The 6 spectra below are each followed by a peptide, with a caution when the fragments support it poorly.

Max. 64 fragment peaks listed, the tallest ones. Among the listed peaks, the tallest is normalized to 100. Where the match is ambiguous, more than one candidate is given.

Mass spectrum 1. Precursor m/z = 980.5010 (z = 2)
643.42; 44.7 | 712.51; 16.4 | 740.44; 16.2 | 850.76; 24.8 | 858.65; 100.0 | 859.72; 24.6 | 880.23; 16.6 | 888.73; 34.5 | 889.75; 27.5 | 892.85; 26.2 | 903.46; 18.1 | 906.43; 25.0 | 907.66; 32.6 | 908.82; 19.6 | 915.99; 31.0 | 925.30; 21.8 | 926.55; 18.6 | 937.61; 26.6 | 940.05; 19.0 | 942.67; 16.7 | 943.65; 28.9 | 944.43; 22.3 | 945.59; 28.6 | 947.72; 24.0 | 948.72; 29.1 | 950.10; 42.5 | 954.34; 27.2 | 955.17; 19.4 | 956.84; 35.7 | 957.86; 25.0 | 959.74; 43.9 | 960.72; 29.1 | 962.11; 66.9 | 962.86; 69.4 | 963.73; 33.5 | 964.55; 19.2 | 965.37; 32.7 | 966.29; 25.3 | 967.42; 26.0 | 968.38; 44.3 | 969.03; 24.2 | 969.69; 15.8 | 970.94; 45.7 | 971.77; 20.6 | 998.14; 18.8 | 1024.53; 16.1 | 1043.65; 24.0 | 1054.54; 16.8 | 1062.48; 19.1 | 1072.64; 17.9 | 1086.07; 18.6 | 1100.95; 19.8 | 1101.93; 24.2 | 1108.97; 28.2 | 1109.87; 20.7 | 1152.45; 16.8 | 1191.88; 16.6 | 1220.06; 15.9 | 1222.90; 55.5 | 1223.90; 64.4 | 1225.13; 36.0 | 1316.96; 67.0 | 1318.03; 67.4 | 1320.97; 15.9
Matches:
1) HGVDAYPFTPEKLDEIK at M+1 - 30%
Observed mass: 1958.987 Da (M+1 peak)
Fragment ions: 1318.03 y11 iso1, 1316.96 y11, 970.94 precursor-18^2+, 643.42 b6, 1072.64 y9, 1054.54 y9-18, 740.44 b7 or y12^2+

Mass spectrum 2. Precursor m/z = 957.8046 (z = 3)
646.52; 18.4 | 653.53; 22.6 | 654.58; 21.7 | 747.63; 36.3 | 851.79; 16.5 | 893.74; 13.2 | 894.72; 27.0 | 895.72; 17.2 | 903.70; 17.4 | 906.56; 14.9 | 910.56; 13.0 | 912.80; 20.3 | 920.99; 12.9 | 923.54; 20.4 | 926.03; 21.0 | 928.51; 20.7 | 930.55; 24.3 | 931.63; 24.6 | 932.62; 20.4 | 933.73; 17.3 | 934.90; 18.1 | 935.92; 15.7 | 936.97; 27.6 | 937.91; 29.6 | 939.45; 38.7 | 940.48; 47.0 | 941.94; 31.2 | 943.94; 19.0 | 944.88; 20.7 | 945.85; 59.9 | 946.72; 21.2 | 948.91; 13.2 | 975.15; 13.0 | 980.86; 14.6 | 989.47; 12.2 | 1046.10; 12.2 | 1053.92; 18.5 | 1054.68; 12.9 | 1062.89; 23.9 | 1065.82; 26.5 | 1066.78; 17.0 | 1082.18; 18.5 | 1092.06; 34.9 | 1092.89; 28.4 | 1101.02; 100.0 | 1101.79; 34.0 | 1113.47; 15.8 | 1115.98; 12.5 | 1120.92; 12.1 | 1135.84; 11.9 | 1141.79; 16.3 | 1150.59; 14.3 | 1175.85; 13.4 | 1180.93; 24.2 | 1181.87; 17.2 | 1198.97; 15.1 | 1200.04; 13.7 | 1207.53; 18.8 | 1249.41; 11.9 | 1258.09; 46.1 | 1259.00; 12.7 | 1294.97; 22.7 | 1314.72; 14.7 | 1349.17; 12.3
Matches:
1) ENITNVPVHSN[Deamidated]ELENDGNFTTGSLIR - 30%
2) ENITNVPVHSNELEN[Deamidated]DGNFTTGSLIR - 20%
3) ENITNVPVHSNELENDGN[Deamidated]FTTGSLIR - 10%
Observed mass: 2870.392 Da
Fragment ions (first sequence): 1101.02 y20^2+, 1258.09 y23^2+, 747.63 y7, 894.72 y8, 1065.82 y10, 1180.93 y11, 1294.97 y12, 653.53 b6-18, 646.52 y6, 934.90 y17^2+, 1181.87 y11 iso1, 895.72 y8 iso1, 1066.78 y10 iso1

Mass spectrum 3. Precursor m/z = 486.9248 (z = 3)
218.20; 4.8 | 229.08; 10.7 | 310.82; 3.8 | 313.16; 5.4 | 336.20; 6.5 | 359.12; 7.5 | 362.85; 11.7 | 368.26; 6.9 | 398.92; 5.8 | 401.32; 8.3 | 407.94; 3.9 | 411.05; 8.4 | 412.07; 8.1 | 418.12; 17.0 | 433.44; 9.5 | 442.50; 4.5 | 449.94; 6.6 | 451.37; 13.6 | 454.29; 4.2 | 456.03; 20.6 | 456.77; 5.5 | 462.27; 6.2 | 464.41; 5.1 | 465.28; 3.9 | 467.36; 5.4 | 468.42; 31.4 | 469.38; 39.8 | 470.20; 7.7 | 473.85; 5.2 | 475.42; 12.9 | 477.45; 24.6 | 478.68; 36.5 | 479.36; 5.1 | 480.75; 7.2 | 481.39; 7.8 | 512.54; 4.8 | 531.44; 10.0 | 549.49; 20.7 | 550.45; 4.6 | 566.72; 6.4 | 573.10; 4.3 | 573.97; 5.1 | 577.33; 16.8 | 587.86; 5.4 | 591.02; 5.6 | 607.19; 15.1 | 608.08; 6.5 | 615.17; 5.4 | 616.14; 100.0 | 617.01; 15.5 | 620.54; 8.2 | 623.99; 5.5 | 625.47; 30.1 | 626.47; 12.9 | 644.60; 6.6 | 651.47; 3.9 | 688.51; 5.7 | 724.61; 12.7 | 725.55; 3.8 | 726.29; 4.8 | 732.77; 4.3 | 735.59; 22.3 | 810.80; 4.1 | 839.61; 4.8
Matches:
1) IDPDALVDAW[Trp->Kynurenin]LAR - 90%
Formula: C65H103N17O21
Share of listed intensity explained: 40%
Observed mass: 1457.753 Da
Order not fixed by the main ion series: I1-D2, P3-L6, W10-R13
Fragment ions: 616.14 y11^2+, 625.47 b6, 735.59 y6, 549.49 y4, 456.03 b9^2+, 418.12 y7^2+, 607.19 y11-18^2+ or b11^2+, 626.47 b6 iso1, 724.61 b7, 362.85 b7^2+, 531.44 y4-18, 620.54 y5, 839.61 b8, 550.45 y4 iso1, 725.55 b7 iso1

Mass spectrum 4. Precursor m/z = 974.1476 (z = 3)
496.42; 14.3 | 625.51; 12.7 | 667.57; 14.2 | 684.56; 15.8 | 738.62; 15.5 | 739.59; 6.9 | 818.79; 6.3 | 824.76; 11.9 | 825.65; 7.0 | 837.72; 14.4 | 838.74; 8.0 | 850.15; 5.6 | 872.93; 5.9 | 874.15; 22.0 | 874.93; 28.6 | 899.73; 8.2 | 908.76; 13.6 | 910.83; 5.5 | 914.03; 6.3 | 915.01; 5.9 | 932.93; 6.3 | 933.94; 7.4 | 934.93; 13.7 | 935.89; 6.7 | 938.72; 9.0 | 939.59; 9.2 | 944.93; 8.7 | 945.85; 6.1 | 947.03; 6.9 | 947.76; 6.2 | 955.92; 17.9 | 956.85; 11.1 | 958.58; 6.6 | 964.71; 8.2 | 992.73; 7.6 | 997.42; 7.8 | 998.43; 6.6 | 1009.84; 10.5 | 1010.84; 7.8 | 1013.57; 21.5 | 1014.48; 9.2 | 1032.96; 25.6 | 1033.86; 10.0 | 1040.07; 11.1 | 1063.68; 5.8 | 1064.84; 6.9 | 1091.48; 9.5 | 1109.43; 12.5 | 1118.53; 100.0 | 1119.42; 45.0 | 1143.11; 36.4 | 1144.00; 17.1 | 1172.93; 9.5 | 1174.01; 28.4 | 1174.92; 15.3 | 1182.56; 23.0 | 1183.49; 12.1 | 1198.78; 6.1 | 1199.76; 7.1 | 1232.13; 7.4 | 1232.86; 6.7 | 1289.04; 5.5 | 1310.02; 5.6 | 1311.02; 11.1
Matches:
1) WGVNVQPYSGSPAN[Deamidated]FAAYTAVLEPHSR at M+1 - 90%
Formula: C133H191N35O40
Share of listed intensity explained: 31%
Observed mass: 2919.421 Da (M+1 peak)
Order not fixed by the main ion series: W1-Q6, P7-P12, A13-A17, P24-R27
Fragment ions: 1118.53 y21^2+, 684.56 b6, 738.62 y6, 837.72 y7, 496.42 y4, 667.57 b6-17, 908.76 y8, 625.51 y5, 824.76 y15^2+, 1009.84 y9, 1172.93 y10, 838.74 y7 iso1, 1010.84 y9 iso1, 992.73 y9-17, 739.59 y6 iso1

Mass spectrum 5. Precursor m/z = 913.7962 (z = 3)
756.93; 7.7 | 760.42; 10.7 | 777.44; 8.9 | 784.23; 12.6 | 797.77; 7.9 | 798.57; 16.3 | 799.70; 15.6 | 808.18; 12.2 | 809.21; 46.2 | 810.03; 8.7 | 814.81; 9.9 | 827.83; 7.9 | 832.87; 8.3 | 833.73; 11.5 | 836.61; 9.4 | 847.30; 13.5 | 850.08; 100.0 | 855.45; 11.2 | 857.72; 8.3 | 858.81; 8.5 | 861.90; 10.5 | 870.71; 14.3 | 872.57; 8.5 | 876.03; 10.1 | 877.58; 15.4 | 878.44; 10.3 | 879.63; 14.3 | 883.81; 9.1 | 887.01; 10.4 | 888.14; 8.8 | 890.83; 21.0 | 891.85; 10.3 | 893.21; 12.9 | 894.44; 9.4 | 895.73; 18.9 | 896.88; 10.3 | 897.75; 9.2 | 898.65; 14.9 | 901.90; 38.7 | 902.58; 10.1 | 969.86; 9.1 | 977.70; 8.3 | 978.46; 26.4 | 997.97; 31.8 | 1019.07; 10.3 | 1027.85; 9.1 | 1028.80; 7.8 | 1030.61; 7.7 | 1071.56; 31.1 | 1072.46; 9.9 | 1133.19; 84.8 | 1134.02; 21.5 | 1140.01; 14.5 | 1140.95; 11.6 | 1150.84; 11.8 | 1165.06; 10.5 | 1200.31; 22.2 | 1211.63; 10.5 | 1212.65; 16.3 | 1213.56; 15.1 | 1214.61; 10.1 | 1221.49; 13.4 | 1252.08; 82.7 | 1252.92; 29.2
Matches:
1) ELFAHFGLDDN[Deamidated]TIDFIGHSLALHR - 50%
Observed mass: 2738.367 Da
Fragment ions: 997.97 y18^2+, 1071.56 y19^2+, 1150.84 y10, 855.45 y15^2+, 797.77 y14^2+, 1030.61 b9

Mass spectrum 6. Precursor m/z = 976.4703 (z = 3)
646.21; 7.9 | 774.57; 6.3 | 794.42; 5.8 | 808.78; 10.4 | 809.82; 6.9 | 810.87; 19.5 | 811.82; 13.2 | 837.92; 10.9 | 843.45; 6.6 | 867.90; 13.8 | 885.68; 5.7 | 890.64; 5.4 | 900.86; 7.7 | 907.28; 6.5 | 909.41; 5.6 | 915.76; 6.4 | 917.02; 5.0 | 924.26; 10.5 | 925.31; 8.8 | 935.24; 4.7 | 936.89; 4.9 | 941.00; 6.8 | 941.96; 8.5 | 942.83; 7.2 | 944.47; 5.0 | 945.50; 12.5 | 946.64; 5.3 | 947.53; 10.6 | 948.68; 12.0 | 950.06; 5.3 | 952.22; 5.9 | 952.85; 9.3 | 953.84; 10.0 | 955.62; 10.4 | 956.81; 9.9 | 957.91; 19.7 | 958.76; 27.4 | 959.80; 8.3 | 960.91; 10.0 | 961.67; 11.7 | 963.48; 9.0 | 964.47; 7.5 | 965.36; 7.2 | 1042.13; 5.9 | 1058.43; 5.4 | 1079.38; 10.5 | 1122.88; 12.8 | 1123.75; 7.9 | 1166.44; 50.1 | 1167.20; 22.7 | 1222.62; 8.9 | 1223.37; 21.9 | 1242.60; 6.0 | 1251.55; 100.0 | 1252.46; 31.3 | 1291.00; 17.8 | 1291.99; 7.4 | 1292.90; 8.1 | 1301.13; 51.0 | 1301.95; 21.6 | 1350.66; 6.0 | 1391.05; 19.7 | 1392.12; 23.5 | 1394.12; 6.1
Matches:
1) GVAVVGISSN[Deamidated]SVATHPEDGPEMMAEDAKK - 70%
2) GVAVVGISSNSVATHPEDGPEMMAEDAKK at M+1 - 5%
Either deamidation, or the instrument picked a heavier isotope.
Observed mass: 2926.389 Da
Fragment ions (first sequence): 1251.55 y24^2+, 1301.13 y25^2+, 1166.44 y22^2+, 1223.37 y23^2+, 1391.05 b28^2+, 867.90 y25^3+, 1122.88 y21^2+, 1079.38 y20^2+, 1350.66 y26^2+

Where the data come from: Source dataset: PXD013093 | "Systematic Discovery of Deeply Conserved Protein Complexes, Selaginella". The sample comes from Selaginella moellendorffii. Proteolysis: trypsin. Instrument used: Orbitrap Fusion Lumos. Fragment masses are of low resolution, good to about 0.5 m/z.